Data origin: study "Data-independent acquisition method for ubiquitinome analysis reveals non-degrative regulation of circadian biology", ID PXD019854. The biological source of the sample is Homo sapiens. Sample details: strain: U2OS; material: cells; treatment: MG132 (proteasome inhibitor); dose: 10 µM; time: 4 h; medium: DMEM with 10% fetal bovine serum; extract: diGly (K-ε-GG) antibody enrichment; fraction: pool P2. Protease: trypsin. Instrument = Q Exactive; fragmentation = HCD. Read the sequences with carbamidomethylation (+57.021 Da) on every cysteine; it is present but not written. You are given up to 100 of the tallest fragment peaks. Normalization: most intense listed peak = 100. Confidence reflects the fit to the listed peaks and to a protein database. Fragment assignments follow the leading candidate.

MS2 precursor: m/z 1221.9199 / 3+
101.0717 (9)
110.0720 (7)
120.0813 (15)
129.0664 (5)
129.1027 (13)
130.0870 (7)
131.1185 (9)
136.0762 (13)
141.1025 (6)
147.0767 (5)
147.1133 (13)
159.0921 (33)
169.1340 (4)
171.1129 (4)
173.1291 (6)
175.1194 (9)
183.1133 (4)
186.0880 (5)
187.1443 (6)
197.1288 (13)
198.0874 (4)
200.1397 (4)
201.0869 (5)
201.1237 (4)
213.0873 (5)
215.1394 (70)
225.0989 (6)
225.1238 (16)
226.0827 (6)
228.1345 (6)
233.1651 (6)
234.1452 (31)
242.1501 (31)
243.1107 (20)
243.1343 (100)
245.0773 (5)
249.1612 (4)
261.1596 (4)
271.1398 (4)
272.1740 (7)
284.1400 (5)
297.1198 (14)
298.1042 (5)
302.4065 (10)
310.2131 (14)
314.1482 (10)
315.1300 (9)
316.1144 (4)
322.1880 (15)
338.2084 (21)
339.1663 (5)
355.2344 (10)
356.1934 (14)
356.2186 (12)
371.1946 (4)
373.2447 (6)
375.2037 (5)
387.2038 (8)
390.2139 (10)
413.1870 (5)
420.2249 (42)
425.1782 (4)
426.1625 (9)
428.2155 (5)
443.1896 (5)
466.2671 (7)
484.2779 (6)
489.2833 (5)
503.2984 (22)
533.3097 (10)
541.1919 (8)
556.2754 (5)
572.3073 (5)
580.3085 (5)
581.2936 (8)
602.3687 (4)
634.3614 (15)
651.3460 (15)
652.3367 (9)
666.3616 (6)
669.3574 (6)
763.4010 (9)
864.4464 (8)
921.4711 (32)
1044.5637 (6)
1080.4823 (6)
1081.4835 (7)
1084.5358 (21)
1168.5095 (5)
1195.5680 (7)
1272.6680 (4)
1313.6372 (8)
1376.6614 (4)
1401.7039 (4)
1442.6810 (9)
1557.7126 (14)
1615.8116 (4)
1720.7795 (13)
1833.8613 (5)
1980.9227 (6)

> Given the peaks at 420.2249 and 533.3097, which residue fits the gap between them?
Gap of 113.0848 observed, consistent with residue mass 113.0841 for leucine or isoleucine (L/I).

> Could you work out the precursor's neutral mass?
Evaluating 3 × (m/z − 1.00728) gives 3662.738 Da.

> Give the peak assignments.
147.1133	y1 +K
234.1452	y2 +S
420.2249	y3 +W
533.3097	y4 +L
634.3614	y5 +T
763.4010	y6 +E
864.4464	y7 +T
921.4711	y8 +G
1084.5358	y9 +Y
1313.6372	y11 +TQ
1442.6810	y12 +E
1557.7126	y13 +D
1720.7795	y14 +Y
1833.8613	y15 +L
1980.9227	y16 +F
243.1343	b2 +EL
356.2186	b3 +I
484.2779	b4 +Q
669.3574	b6 +NA
129.1027	y1-H2O
130.0870	y1-NH3
225.1238	b2-H2O
338.2084	b3-H2O
466.2671	b4-H2O
580.3085	b5-H2O
581.2936	b5-NH3
651.3460	b6-H2O
652.3367	b6-NH3
1195.5680	b12-H2O
215.1394	a2
129.0664	int AG
186.0880	int NA
201.0869	int AE
233.1651	int FL-CO
242.1501	int IQ
243.1107	int QN
245.0773	int ED
261.1596	int FL
297.1198	int NAE-H2O
298.1042	int AED-H2O
314.1482	int QNA
315.1300	int NAE
316.1144	int AED
355.2344	int LIQ
356.1934	int IQN
387.2038	int LWS
390.2139	int K(+114.04)F
443.1896	int QNAE
489.2833	int VK(+114.04)F
503.2984	int K(+114.04)FL
572.3073	int TEVK(+114.04)
602.3687	int VK(+114.04)FL
666.3616	int K(+114.04)FLY
101.0717	Imm-Q
120.0813	Imm-F
136.0762	Imm-Y
159.0921	Imm-W

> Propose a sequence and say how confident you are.
ELIQNAEDAGATEVK(+114.04)FLYDETQYGTETLWSK (very strong)